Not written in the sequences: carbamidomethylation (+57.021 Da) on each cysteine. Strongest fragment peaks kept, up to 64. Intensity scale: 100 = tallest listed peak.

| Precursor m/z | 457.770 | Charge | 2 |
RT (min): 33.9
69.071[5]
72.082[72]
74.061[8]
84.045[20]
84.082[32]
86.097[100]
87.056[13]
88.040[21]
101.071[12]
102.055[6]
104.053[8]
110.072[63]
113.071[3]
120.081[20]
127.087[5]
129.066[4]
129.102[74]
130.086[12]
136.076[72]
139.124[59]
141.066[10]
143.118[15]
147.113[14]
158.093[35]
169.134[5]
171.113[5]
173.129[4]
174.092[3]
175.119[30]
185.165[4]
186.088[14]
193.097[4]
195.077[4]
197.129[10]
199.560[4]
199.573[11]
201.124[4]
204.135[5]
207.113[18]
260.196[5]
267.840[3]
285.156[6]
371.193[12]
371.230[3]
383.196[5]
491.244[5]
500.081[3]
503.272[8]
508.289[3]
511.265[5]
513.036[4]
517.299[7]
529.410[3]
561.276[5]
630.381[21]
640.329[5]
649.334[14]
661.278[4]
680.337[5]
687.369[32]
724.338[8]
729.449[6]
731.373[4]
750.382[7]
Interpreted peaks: 147.113 [y1 +K]; 260.196 [y2 +I]; 517.299 [y4 +EQ]; 630.381 [y5 +L]; 729.449 [y6 +V]; 186.088 [b2 +NA]; 285.156 [b3 +V]; 129.102 [y1-H2O]; 130.086 [y1-NH3]; 371.230 [y3-NH3]; 87.056 [a1]; 158.093 [a2]; 371.193 [int. LEQ]; 72.082 [immonium V]; 84.045 [immonium E-H2O]; 84.082 [immonium K-NH3]; 86.097 [immonium L/I]; 101.071 [immonium Q]; 102.055 [immonium E]
Peptide: NAVLEQIK (confident)
Elemental formula: C40H71N11O13
Calculated monoisotopic mass: 913.5233 Da
Share of listed intensity explained: 47%
Cleavages seen: 5 of 7
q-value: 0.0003
Residues the ladder does not order: N1-A2, E5-Q6

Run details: The sample was sourced from Schistosoma mansoni. Sample details: material: esophageal fragment; time: adult, 45 days after mouse infection. Proteins were cut into peptides with trypsin.